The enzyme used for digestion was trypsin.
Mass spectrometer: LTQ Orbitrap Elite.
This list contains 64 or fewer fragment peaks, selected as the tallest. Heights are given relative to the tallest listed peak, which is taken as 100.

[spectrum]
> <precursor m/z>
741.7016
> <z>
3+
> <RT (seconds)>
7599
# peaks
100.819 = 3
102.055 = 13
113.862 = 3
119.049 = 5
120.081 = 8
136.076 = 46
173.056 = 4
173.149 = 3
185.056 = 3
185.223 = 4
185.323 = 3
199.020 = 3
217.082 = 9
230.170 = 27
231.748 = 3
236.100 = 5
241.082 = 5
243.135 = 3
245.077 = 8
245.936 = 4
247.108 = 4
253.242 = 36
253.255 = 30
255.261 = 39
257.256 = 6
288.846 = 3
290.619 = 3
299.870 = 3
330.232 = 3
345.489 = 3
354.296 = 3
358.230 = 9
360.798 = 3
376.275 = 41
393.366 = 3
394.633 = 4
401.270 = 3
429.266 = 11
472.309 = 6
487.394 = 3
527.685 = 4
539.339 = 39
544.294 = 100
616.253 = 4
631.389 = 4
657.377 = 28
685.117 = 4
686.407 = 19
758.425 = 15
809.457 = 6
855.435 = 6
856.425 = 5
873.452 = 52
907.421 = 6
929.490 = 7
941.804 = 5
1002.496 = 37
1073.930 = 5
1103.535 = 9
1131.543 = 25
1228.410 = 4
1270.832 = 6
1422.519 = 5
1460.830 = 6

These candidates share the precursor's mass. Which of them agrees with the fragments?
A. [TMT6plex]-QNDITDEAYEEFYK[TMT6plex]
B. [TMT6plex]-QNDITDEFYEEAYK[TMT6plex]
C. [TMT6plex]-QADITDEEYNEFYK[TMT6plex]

Select C ([TMT6plex]-QADITDEEYNEFYK[TMT6plex]).

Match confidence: high
Marked peaks: b3 = 544.29; b6 = 873.45; Imm-Y = 136.08; y1 = 376.28; y2 = 539.34; b7 = 1002.50; b4 = 657.38; whole tag = 230.17; b8 = 1131.54; y3 = 686.41; b5 = 758.43; Imm-E = 102.06; b2 = 429.27; internal TD = 217.08; b1 = 358.23; Imm-F = 120.08; internal DE = 245.08; y5 = 929.49; b6-H2O = 855.44; b6-NH3 = 856.43; a1 = 330.23; a2 = 401.27